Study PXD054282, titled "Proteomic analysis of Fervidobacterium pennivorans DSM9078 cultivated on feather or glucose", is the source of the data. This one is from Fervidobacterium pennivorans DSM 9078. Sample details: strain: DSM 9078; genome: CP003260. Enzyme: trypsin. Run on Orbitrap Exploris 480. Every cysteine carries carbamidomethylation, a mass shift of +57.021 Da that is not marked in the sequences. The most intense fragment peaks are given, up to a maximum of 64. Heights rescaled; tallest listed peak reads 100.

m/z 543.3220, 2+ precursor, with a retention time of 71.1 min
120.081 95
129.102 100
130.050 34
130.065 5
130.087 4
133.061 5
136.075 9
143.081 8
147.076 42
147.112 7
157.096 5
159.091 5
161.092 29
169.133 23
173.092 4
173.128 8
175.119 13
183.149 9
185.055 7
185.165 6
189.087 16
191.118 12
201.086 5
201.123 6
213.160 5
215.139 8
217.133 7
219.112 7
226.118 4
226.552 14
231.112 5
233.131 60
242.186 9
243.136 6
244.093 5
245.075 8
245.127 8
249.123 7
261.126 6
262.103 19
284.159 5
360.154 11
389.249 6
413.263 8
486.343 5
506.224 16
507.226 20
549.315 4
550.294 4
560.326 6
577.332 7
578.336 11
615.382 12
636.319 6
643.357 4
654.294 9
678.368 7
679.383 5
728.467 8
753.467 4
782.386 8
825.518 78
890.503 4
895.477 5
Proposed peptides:
1. M[+15.9949]IPLEVIVR	0.99
Modified residues: oxidation on M1
Chemical formula: C49H88N12O13S
Theoretical neutral mass: 1084.6315 Da
Precursor mass error: -1.8 ppm
Bond coverage: 5 of 8
Source protein: Phosphoribosylaminoimidazole-succinocarboxamide synthase (purC, H9UD56)
Measured neutral mass: 1084.629 Da
Order taken from the database: M1-I2, V6-V8
Interpreted peaks: 825.518 y7; 233.131 a2; 175.119 y1; 615.382 y5; 413.263 y7++; 728.467 y6; 261.126 b2; 486.343 y4